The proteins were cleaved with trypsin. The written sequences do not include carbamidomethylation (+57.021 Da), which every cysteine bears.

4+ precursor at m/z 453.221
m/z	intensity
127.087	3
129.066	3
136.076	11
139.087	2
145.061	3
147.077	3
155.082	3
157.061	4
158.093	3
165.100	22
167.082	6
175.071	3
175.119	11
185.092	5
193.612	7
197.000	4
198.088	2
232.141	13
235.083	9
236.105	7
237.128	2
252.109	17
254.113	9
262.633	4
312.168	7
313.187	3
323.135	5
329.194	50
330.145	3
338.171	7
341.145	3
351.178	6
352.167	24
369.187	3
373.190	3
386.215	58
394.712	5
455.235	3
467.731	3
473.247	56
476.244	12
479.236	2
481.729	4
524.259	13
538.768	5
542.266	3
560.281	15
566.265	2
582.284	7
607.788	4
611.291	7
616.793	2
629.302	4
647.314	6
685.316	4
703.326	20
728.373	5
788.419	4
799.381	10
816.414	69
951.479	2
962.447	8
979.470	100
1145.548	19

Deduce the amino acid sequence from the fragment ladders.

The neutral mass calculated from the precursor m/z 453.221 and charge 4+ is 1808.855 Da.

y ions read from the C-terminal end; the starting point is water plus a proton (19.018):
y1 175.119: +156.101 = R
y2 232.141: +57.022 = G
y3 329.194: +97.053 = P
y4 386.215: +57.021 = G
y5 473.247: +87.032 = S
y6 560.281: +87.034 = S
y7 647.314: +87.033 = S
Gap between the last y ion and the whole peptide (MH+): 1162.55 = a gap, not read here

Reading from the N-terminal end, the b series starts at a proton (1.007):
b2 252.109: +251.102 = a gap (could be H + N, in either order)
b3 351.178: +99.069 = V
b4 479.236: +128.058 = Q
b5 566.265: +87.029 = S
b6 703.326: +137.061 = H
b7 816.414: +113.088 = L/I
b8 979.470: +163.056 = Y

Between the cleavages of b 979.470 and y 647.314, by the precursor mass: 184.09 = a gap (could be P + S, in either order)

So far the sequence reads [251.102]VQSHLY[184.09]SSSGPGR, with masses in place of the unread parts. L is written for L/I.

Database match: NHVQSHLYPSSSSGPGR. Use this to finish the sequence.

NH weighs 251.102, for the gap of 251.102.
PS weighs 184.085, for the gap of 184.09.
Total: 1808.855 Da calculated, 1808.855 Da from the precursor.

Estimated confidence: confident
Peaks accounted for:
127.087,int GP-CO
136.076,Y immonium
145.061,int SG
147.077,int SS-CO
155.082,int GP
157.061,int SS-H2O
158.093,y1-NH3
165.100,y3^2
167.082,int PS-H2O
175.071,int SS
175.119,y1
185.092,int PS
193.612,y4^2
232.141,y2
235.083,b2-NH3
237.128,y5^2
252.109,b2
312.168,y3-NH3
329.194,y3
351.178,b3
352.167,b6^2
369.187,y4-NH3
386.215,y4
455.235,y5-H2O
473.247,y5
479.236,b4
481.729,b8-NH3^2
538.768,b9^2
542.266,y6-H2O
560.281,y6
566.265,b5
582.284,b10^2
616.793,b11-H2O^2
629.302,y7-H2O
647.314,y7
685.316,b6-H2O
703.326,b6
788.419,a7
799.381,b7-NH3
816.414,b7
951.479,a8
962.447,b8-NH3
979.470,b8
1145.548,b10-H2O